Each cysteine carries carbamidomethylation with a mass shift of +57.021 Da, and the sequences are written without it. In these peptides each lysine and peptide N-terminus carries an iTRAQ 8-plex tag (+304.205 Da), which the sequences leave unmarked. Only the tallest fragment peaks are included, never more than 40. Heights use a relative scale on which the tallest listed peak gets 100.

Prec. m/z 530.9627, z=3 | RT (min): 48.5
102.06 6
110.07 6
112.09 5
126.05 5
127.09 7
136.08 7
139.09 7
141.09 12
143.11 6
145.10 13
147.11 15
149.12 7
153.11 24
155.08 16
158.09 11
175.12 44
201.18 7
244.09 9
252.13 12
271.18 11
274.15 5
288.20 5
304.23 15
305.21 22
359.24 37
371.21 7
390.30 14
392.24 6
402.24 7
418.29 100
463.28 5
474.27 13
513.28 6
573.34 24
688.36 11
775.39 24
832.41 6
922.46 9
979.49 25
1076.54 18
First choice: LPPGFSDVDALR
Estimated confidence: near certain
PTMs: only the fixed ones | Calculated mass: 1589.8720 Da | Precursor error: -3.6 ppm | Backbone bonds with an ion: 11 of 11 | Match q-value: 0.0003 | Observed mass: 1589.866 Da
Assigned peaks:
- imm R-NH3, 112.09
- int PG-CO, 127.09
- int PG, 155.08
- y1-NH3, 158.09
- y1, 175.12
- int PPG, 252.13
- y2-NH3, 271.18
- y2, 288.20
- y3, 359.24
- b1, 418.29
- y4, 474.27
- y5, 573.34
- y6, 688.36
- y7, 775.39
- y8, 922.46
- y9, 979.49
- y10, 1076.54

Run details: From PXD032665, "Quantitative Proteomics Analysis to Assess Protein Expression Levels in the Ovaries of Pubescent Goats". Biological source: Capra hircus. Recorded for this sample: strain: Anhui white goat; material: ovary; itraq mix: prepubertal and pubertal ovaries. Digestion enzyme: trypsin. For these measurements the instrument was Q Exactive HF.